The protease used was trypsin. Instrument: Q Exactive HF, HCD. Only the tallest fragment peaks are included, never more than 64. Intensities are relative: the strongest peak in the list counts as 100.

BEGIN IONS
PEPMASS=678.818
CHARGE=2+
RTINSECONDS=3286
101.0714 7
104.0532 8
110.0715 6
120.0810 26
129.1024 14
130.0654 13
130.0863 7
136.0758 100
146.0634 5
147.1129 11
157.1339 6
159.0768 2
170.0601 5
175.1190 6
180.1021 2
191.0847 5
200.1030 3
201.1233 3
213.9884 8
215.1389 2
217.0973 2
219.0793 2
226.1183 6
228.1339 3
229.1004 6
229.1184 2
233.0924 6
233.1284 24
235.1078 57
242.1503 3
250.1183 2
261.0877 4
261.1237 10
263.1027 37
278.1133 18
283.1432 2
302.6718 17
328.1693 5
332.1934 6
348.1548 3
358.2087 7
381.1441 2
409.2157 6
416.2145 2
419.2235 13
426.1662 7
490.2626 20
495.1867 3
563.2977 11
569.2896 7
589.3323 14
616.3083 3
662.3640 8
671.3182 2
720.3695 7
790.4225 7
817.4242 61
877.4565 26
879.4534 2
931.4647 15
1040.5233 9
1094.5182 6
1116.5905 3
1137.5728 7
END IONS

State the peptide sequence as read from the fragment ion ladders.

For precursor m/z 678.818 and charge 2+: neutral mass 1355.621 Da.

y ladder from the C-terminus, baseline water + proton = 19.018:
y1 147.1129: +128.0951 = K
y3 332.1934: +185.0805 = perhaps A + N, or G + Q (order unknown)
y4 419.2235: +87.0301 = S
y5 490.2626: +71.0391 = A
y6 589.3323: +99.0697 = V
y7 720.3695: +131.0372 = M
y8 817.4242: +97.0547 = P
y9 931.4647: +114.0405 = N
From the final y ion to the whole peptide (MH+): 425.16 = an unread stretch

b-ion series, N-terminus onward, starting at 1.007 (a proton):
b2 263.1027: +262.0954 = perhaps D + F, or M + M (order unknown)
b3 426.1662: +163.0635 = Y

Reading, N- to C-terminus: [gap 262.0954]YNPMVAS[gap 185.0805]K (unresolved stretches are given as masses).

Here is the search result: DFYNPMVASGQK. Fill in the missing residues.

The gap of 262.0954 is DF, calculated 262.095.
The gap of 185.0805 is GQ, calculated 185.080.
Total: 1355.618 Da calculated, 1355.621 Da from the precursor.

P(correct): 0.99
Labelled peaks:
147.1129: y1+
332.1934: y3+
419.2235: y4+
490.2626: y5+
589.3323: y6+
720.3695: y7+
817.4242: y8+
409.2157: y8++
931.4647: y9+
263.1027: b2+
426.1662: b3+
129.1024: y1-H2O+
130.0863: y1-NH3+
235.1078: a2+
159.0768: AS internal
229.1004: PM internal
250.1183: YN-CO internal
278.1133: YN internal
328.1693: PMV internal
101.0714: imm. Q
104.0532: imm. M
120.0810: imm. F
136.0758: imm. Y